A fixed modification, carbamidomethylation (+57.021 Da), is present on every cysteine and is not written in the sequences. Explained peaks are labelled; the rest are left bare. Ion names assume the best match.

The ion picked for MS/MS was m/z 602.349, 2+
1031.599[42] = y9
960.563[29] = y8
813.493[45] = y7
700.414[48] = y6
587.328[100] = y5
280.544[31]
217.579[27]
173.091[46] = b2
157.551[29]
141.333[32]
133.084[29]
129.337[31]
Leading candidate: TAAFLLPIMAR, confident
Monoisotopic mass: 1202.6846 Da
Explained intensity: 63%
Bond coverage: 5 of 10
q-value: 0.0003
Protein match: ATP-dependent RNA helicase glh-2 (glh-2, Q966L9)
Location: 603-613
Neutral mass: 1202.683 Da

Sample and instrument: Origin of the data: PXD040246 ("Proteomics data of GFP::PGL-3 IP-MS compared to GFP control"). Taxonomy: Caenorhabditis elegans. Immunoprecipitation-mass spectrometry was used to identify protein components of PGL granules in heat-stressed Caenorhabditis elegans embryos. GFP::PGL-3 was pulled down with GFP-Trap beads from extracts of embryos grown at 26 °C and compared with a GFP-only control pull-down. Peptides were produced with trypsin as the protease. The instrument in this experiment was Orbitrap Exploris 480; ions were fragmented by HCD.